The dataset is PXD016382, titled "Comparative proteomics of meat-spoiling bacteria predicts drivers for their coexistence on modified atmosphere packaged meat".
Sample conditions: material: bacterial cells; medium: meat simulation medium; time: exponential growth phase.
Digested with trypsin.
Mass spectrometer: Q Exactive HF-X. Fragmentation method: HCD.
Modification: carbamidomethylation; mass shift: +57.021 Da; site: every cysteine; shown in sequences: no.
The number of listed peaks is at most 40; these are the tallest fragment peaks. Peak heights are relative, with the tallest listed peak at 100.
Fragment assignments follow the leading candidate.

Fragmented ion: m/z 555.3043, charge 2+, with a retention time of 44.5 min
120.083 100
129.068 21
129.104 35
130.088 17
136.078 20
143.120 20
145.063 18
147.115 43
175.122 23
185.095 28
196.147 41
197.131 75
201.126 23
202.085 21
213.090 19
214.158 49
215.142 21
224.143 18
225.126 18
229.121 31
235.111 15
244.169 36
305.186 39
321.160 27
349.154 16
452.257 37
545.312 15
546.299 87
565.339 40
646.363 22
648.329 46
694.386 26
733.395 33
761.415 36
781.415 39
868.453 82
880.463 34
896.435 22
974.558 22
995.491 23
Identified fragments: y1 +K (147.115), y3 +GT (305.186), y4 +F (452.257), y5 +L (565.339), y6 +E (694.386), y7 +S (781.415), y8 +S (868.453), y1-H2O (129.104), y1-NH3 (130.088), b2-H2O (224.143), b2-NH3 (225.126), a2 (214.158), parent-H2O²⁺ (546.299), int. LS (201.126), imm(F) (120.083)
Candidate: QLSSELFGTK (prob. 99%)
Elemental formula: C49H80N12O17
Calculated monoisotopic mass: 1108.5764 Da
Share of listed intensity explained: 49%
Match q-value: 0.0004
Apparently also in the isolation window: IDFSTGDVVR (2+), giving y1 (175.122), b2 (229.121), y5 (545.312), y6 (646.363), y7 (733.395), y8 (880.463), y9 (995.491)